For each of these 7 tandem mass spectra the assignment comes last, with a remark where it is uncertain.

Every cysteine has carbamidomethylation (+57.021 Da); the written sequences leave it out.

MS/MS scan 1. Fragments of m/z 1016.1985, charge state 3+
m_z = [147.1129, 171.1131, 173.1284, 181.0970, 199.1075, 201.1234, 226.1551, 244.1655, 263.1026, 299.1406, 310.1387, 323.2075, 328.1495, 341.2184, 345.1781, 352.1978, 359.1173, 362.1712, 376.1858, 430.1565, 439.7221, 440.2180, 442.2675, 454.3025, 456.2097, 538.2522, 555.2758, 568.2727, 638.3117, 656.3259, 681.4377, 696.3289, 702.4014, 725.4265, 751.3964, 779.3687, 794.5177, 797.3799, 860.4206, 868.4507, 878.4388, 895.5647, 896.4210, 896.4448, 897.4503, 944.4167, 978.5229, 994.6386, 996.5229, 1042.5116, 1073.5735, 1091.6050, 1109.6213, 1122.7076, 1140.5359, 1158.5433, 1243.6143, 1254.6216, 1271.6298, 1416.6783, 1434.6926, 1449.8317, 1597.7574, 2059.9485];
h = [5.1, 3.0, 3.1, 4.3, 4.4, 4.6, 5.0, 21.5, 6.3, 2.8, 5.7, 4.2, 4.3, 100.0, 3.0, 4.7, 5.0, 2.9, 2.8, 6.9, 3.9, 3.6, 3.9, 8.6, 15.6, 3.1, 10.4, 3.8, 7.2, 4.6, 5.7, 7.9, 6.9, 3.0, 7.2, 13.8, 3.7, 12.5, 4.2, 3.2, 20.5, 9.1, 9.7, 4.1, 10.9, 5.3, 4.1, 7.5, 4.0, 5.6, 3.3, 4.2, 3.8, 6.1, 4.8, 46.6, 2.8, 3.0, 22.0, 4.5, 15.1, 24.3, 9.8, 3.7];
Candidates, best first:
* TIHSEQTVFDIYYPTEQVTIQVLPPK (confident)
Modified residues: none; Precursor neutral mass: 3045.574 Da
Explained peaks: y3 = 341.22, b10 = 1158.54, y13 = 1449.83, b11 = 1271.63, y2 = 244.17, b8-H2O = 878.44, internal PTEQ = 456.21, b12 = 1434.69, b7-H2O = 779.37, b7 = 797.38, internal PTEQV = 555.28, b13 = 1597.76, y8 = 895.56, y4 = 454.30, b6 = 696.33, y9 = 994.64, internal FD = 263.10, internal PTE-H2O = 310.14, y1 = 147.11, y2-H2O = 226.16, b10-H2O = 1140.54, b3 = 352.20, internal PTEQVT = 656.33, internal TV = 201.12, b12-H2O = 1416.68, internal PT = 199.11, internal PT-H2O = 181.10, internal PTE = 328.15, y3-H2O = 323.21, b8 = 896.44, b8-H2O²⁺ = 439.72, internal QVTI = 442.27, b5 = 568.27, y7 = 794.52, b8-NH3²⁺ = 440.22, a8 = 868.45, internal TV-CO = 173.13, y3²⁺ = 171.11, y13²⁺ = 725.43, internal VFD = 362.17, internal FDI = 376.19

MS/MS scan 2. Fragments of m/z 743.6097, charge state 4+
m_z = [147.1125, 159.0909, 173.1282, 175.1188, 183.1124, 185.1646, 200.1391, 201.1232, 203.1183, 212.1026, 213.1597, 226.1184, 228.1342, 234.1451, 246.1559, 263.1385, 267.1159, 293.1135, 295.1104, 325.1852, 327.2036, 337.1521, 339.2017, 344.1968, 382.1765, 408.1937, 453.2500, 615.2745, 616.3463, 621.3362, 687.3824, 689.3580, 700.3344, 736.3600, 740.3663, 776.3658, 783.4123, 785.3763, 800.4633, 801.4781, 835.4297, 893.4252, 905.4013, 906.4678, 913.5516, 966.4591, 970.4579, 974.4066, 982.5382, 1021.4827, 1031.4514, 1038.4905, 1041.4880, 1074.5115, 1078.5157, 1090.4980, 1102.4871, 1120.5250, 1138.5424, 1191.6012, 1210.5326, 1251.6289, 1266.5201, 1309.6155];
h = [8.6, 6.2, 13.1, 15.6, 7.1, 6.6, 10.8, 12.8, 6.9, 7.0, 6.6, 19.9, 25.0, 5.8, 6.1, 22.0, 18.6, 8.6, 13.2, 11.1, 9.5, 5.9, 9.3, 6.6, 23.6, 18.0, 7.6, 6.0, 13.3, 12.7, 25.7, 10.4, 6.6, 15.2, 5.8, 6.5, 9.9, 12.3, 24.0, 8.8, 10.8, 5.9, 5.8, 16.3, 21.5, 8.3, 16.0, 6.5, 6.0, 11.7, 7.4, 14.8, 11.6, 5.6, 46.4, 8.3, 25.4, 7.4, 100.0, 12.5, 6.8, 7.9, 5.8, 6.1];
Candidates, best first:
* KPPMM(ox)SIDDAYEVLNLPAGQGLHDESK (tentative)
* KPPM(ox)MSIDDAYEVLNLPAGQGLHDESK (tentative)
Positional isomers that this scan does not fully resolve.
Precursor neutral mass: 2970.410 Da
Explained peaks for the first candidate: y11 = 1138.54, b10 = 1102.49, internal PAG = 226.12, y9 = 970.46, b10-CH4SO = 1038.49, y7 = 785.38, b19-NH3²⁺ = 1021.48, y10 = 1041.49, internal NLP = 325.19, internal VLN = 327.20, internal LPAG = 339.20, y1 = 147.11, y12 = 1251.63, b9 = 1031.45, y11-H2O = 1120.53, y5 = 615.27, y2 = 234.15

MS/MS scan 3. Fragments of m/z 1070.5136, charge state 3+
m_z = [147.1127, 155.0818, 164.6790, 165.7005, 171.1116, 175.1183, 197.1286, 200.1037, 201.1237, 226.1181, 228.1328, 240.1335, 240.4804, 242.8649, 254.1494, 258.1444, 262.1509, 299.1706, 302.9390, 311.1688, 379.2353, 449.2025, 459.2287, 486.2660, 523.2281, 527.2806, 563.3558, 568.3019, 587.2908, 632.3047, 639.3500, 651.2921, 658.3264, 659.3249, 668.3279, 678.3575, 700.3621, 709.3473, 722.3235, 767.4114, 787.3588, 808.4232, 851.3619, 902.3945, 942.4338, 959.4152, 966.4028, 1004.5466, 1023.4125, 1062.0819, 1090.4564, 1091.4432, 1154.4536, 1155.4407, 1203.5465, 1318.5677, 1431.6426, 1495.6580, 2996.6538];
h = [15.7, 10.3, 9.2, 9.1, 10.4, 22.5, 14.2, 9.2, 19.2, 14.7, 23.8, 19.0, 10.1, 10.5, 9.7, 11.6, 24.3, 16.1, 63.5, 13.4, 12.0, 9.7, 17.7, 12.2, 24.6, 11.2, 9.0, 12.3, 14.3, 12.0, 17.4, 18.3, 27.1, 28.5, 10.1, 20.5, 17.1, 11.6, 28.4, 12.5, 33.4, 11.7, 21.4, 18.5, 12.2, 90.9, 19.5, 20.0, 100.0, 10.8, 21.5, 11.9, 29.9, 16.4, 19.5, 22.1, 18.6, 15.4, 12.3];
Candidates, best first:
* GLSIGGTAGAFEQQVAGAVLDLMGDEAQNM(ox)SR (fairly confident)
Modified residues: oxidation on M30; Precursor neutral mass: 3208.519 Da
Explained peaks: y9 = 1023.41, y9-CH4SO = 959.42, y10 = 1154.45, y6 = 722.32, y6-CH4SO = 658.33, y4 = 523.23, y2 = 262.15, internal IGG = 228.13, y1 = 175.12, y12-CH4SO = 1318.57, y10-CH4SO = 1090.46, y7 = 851.36, y11-CH4SO = 1203.55, y8 = 966.40, b3-H2O = 240.13, y13-CH4SO = 1431.64, y8-CH4SO = 902.39, y5 = 651.29, y4-CH4SO = 459.23, b8-H2O = 639.35, internal QVA = 299.17, y13 = 1495.66, y5-CH4SO = 587.29, b10-H2O = 767.41, b7-H2O = 568.30, b3 = 258.14, b2 = 171.11, internal AGA = 200.10

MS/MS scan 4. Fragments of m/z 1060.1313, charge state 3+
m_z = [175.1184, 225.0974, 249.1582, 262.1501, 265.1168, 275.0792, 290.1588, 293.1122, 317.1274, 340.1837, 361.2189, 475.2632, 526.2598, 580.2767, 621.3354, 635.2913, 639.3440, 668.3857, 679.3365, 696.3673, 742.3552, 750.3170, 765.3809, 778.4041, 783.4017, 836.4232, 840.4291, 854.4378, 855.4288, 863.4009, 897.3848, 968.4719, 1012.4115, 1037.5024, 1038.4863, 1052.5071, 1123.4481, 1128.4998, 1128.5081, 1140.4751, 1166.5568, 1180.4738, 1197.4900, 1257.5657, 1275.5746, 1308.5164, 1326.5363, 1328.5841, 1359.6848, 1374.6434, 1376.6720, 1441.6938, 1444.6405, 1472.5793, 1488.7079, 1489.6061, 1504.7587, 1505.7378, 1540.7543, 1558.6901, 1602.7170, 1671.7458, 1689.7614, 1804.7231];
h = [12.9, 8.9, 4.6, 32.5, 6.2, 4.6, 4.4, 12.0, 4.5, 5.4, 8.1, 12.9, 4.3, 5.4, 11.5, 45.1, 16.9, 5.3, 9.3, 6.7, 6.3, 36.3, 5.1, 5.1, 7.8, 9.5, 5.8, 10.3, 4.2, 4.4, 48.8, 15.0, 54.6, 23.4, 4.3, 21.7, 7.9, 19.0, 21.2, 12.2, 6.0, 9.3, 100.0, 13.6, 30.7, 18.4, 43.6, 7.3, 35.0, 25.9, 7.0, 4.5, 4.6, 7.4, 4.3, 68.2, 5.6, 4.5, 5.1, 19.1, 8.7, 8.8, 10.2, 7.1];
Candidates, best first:
* HSLSTLGSANCFVDSLYEGQDFDCNVSR (confident)
Modified residues: only the fixed ones; Organism: Cricetulus griseus; Precursor neutral mass: 3177.372 Da
Explained peaks: y10 = 1197.49, y12 = 1489.61, y8 = 1012.41, y7 = 897.38, y5 = 635.29, y11 = 1326.54, y6 = 750.32, y2 = 262.15, b12 = 1275.57, b13 = 1374.64, b11 = 1128.51, b15-H2O = 1558.69, y11-H2O = 1308.52, b6 = 639.34, b10 = 968.47, b12-H2O = 1257.57, y1 = 175.12, y4 = 475.26, y9 = 1140.48, internal YE = 293.11, b6-H2O = 621.34, b9 = 854.44, b9-H2O = 836.42, y10-NH3 = 1180.47, b2 = 225.10, y3 = 361.22, y9-NH3 = 1123.45, b8 = 783.40, y12-NH3 = 1472.58, y15 = 1804.72, b7 = 696.37, internal YE-CO = 265.12, b8-H2O = 765.38, internal NC = 275.08, b5 = 526.26

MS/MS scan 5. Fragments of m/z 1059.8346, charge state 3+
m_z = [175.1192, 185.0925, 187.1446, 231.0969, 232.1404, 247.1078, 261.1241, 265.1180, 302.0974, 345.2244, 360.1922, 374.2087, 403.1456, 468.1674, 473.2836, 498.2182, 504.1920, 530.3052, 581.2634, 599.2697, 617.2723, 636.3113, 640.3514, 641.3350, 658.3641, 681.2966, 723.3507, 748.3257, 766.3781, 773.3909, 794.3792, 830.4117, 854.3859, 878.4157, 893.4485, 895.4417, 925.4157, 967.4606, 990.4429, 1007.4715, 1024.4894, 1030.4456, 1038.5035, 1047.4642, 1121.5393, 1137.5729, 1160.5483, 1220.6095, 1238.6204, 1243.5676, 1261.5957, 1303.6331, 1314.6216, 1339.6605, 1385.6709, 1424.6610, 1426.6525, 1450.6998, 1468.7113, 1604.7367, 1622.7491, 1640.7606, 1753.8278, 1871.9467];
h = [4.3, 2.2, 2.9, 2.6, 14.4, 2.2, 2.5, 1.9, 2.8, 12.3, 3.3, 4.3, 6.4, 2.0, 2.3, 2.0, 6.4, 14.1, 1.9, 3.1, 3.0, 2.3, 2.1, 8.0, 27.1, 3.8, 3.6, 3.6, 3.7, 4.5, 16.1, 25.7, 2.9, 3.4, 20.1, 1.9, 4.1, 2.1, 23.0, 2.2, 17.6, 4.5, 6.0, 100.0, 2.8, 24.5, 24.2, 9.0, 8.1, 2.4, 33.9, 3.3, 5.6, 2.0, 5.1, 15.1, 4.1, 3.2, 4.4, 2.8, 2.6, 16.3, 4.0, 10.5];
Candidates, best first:
* VASGNDHLVMLTTEGDLYTLGCGDQGQLGR (confident)
Modified residues: only the fixed ones; Organism: Cricetulus griseus; Precursor neutral mass: 3176.482 Da
Explained peaks: y10 = 1047.46, y12 = 1261.60, y6 = 658.36, y8 = 830.41, b11 = 1137.57, y11 = 1160.55, y9 = 990.44, b9 = 893.45, b10 = 1024.49, b16 = 1640.76, b8 = 794.38, y13 = 1424.66, y2 = 232.14, y5 = 530.31, y3 = 345.22, b12-H2O = 1220.61, b12 = 1238.62, y6-NH3 = 641.34, internal TEGD = 403.15, y7 = 773.39, y10-NH3 = 1030.45, b14 = 1468.71, y1 = 175.12, b7 = 681.30, b14-H2O = 1450.70, internal EGD = 302.10, internal TE = 231.10, b16-H2O = 1622.75, y4 = 473.28, internal YT-H2O = 247.11, b10-NH3 = 1007.47, b13 = 1339.66, internal YT = 265.12

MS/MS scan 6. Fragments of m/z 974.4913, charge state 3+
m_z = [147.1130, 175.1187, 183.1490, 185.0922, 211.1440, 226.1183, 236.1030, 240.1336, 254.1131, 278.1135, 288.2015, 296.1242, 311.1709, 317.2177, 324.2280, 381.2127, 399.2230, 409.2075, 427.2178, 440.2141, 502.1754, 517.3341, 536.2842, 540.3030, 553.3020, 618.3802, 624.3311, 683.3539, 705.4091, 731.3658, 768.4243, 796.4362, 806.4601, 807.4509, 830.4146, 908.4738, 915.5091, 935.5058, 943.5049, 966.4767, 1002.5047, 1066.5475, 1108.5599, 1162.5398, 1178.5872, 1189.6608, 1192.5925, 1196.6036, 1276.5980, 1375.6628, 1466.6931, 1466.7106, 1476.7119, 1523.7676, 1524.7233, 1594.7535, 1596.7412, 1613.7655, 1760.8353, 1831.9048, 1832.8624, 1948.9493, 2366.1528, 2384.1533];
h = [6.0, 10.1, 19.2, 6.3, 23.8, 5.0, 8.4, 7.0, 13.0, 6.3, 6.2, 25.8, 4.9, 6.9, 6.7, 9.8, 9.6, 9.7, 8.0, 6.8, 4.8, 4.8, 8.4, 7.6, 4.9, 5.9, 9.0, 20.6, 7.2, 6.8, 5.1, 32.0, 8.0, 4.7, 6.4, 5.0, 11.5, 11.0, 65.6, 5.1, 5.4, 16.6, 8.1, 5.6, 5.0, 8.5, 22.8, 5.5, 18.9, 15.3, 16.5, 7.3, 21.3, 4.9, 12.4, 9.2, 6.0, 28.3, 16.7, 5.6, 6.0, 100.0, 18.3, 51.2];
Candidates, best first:
* HGDLLFLFPSSLAGPSSEMETSTSLGLK (confident)
Modified residues: none; Precursor neutral mass: 2920.452 Da
Explained peaks: b8 = 943.50, b7 = 796.44, b6 = 683.35, y10 = 1066.55, a8 = 915.51, y9 = 935.51, internal GDLL = 399.22, y16 = 1594.75, b5 = 536.28, y8 = 806.46, y14 = 1466.71, y7 = 705.41, y3 = 317.22, y1 = 147.11, y6 = 618.38, b11-H2O = 1196.60, internal AGP = 226.12, y5 = 517.33

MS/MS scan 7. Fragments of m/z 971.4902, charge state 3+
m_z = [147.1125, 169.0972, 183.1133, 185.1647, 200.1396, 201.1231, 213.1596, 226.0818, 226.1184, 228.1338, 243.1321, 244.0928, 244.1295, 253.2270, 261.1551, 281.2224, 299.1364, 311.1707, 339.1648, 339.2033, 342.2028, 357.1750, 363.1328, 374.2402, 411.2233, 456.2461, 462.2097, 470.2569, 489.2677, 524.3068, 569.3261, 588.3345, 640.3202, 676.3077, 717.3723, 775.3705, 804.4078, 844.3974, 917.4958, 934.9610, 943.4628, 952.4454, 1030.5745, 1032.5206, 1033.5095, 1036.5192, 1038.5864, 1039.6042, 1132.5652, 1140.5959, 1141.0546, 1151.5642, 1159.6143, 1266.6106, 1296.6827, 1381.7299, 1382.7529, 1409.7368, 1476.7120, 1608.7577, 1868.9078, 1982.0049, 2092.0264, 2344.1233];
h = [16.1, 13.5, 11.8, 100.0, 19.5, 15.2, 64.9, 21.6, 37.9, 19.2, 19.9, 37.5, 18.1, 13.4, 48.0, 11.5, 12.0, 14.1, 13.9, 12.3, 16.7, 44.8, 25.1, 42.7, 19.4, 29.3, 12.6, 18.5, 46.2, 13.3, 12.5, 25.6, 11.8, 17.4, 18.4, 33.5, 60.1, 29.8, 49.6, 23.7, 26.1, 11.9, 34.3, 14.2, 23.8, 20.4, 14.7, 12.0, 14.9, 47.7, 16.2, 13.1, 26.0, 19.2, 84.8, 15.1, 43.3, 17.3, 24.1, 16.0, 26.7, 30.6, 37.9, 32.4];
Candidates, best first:
* VLENISM(ox)QIDENTLHEILSEVDLNK (confident)
Modified residues: oxidation on M7; Organism: Cricetulus griseus; Precursor neutral mass: 2911.449 Da
Explained peaks: a2 = 185.16, y11 = 1296.68, b2 = 213.16, y7 = 804.41, y8 = 917.50, y2 = 261.16, y4 = 489.27, internal LEN = 357.18, y3 = 374.24, b18-NH3 = 2092.03, internal EN = 244.09, y9 = 1030.57, y20 = 2344.12, y17 = 1982.00, b4 = 456.25, y16 = 1868.91, y10 = 1159.61, y5 = 588.33, internal SM(ox)Q = 363.13, y16²⁺ = 934.96, internal EN-H2O = 226.08, internal LE = 243.13, internal NI-CO = 200.14, internal NI = 228.13, internal LENI = 470.26, y6 = 717.37, y2-NH3 = 244.13, y12 = 1409.74, b3 = 342.20, y1 = 147.11, internal IS = 201.12, internal LEN-H2O = 339.16, b5 = 569.33, internal IS-H2O = 183.11, y11-NH3²⁺ = 640.32

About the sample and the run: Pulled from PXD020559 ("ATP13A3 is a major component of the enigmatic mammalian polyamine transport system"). The sample was obtained from Cricetulus griseus. The study asks why mutant Chinese hamster ovary cells (CHO-MG) take up less polyamine and resist the polyamine synthesis inhibitor MGBG. Label-free membrane proteomics compared four biological replicates each of wild-type CHO and CHO-MG cells, alongside genome sequencing and knockdown or complementation of ATP13A3. The digesting enzyme was trypsin. The peptides were measured on Q Exactive HF. Charge deconvolution was applied to those fragments whose charge was readable.